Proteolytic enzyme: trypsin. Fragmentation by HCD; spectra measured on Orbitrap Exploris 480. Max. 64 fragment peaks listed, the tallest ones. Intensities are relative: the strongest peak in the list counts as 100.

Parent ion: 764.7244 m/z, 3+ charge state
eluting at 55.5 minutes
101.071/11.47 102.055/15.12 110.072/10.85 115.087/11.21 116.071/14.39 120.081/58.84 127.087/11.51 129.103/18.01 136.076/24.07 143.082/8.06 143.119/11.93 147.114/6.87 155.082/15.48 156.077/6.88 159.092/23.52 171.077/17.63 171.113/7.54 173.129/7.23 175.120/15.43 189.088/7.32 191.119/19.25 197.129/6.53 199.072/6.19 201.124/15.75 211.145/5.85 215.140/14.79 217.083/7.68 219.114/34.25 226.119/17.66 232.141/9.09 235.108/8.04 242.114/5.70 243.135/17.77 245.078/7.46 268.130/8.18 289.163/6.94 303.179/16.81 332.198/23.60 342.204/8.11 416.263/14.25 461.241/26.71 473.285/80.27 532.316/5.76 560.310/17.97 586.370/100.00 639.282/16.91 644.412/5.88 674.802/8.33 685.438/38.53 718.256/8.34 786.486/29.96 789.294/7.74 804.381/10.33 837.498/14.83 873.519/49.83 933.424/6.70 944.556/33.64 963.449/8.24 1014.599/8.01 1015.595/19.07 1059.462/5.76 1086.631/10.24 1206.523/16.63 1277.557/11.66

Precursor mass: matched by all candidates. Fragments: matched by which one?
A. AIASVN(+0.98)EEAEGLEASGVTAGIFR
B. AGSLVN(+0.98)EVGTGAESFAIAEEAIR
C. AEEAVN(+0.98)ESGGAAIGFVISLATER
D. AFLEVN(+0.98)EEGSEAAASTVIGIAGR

D

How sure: probable, 95%
Identified fragments: [(586.370, "y_6"), (473.285, "y_5"), (120.081, "immonium F"), (873.519, "y_9"), (685.438, "y_7"), (219.114, "b_2"), (944.556, "y_10"), (786.486, "y_8"), (461.241, "b_4"), (332.198, "b_3"), (191.119, "a_2"), (1015.595, "y_11"), (560.310, "b_5"), (243.135, "internal-LE"), (171.077, "internal-ST-H2O"), (303.179, "y_3"), (1206.523, "b_11"), (201.124, "internal-TV"), (175.120, "y_1"), (102.055, "immonium E"), (215.140, "internal-LE-CO"), (416.263, "y_4"), (143.119, "internal-IG-CO"), (1277.557, "b_12"), (115.087, "internal-AA-CO"), (804.381, "b_7"), (1086.631, "y_12"), (232.141, "y_2"), (342.204, "internal-LEV"), (143.082, "internal-AA"), (217.083, "internal-SE"), (171.113, "internal-IG"), (245.078, "internal-N(+0.98)E"), (189.088, "internal-ST"), (173.129, "internal-TV-CO"), (933.424, "b_8"), (199.072, "internal-SE-H2O"), (1059.462, "b_10-H2O"), (532.316, "a_5")]